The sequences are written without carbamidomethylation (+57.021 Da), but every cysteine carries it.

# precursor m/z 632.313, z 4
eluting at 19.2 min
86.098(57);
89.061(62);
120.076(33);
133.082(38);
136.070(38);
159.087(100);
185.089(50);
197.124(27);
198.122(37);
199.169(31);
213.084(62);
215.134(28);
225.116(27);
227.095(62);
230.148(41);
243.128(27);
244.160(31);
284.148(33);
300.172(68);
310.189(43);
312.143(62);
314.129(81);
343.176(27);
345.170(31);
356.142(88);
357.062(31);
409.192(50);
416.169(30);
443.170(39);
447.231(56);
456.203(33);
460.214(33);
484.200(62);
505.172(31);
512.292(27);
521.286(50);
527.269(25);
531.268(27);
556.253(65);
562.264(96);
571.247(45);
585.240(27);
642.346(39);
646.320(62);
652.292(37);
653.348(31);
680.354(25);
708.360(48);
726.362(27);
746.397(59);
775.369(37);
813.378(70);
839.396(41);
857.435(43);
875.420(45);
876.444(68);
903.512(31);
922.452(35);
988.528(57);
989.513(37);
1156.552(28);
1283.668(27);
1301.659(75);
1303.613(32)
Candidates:
1. ELSPEEQWLLPDTIEAIN(+0.98)HYK | 50%
Peak annotations: imm L/I (86.098) | y(3) (447.231) | b(5) (556.253) | y(4) (562.264) | y(6) (746.397) | b(7) (813.378) | y(14) 2+ (857.435) | y(7) (875.420) | y(8) (988.528) | y(11) (1301.659)

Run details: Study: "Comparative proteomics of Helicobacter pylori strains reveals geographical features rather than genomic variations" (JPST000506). The sample: organism: Helicobacter pylori. Proteins were digested with trypsin.